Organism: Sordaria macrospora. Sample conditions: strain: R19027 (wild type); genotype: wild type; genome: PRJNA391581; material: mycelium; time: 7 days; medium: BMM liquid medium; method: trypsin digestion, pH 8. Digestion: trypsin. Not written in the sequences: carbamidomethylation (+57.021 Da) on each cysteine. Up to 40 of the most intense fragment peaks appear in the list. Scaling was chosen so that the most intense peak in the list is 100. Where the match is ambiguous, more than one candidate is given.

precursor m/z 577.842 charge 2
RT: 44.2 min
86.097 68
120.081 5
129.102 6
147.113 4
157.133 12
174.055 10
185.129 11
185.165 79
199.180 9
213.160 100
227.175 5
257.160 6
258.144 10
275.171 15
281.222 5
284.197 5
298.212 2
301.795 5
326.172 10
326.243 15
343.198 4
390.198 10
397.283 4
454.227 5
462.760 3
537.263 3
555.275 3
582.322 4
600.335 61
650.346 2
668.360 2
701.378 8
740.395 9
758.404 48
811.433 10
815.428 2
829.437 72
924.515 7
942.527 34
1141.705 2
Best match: VLIAGTPLDQK [high, 99%]
Modifications: none | Chemical formula: C52H91N13O16 | Intensity explained: 93% | Backbone bonds with an ion: 8 of 10 | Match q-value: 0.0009 | From protein: Pirin (SMACR_08247, A0A8S8ZRB2) | Protein positions: 344-354 | Cleavage: one end was not made by the enzyme | Order taken from the database: V1-L2, P7-L8
Fragment ions: 213.160 is b2, 185.165 is a2, 829.437 is y8, 86.097 is imm. L/I, 600.335 is y5, 758.404 is y7, 942.527 is y9, 275.171 is y2, 326.243 is b3, 157.133 is internal IA-CO, 185.129 is internal IA, 326.172 is internal PLD, 811.433 is y8-H2O, 390.198 is y3, 258.144 is y2-NH3, 740.395 is y7-H2O, 199.180 is internal LI-CO, 701.378 is y6, 924.515 is y9-H2O, 257.160 is y2-H2O, 129.102 is y1-H2O, 454.227 is internal PLDQ, 227.175 is internal LI, 343.198 is internal IAGT, 582.322 is y5-H2O, 397.283 is b4, 147.113 is y1, 462.760 is y9-H2O++, 298.212 is internal LIA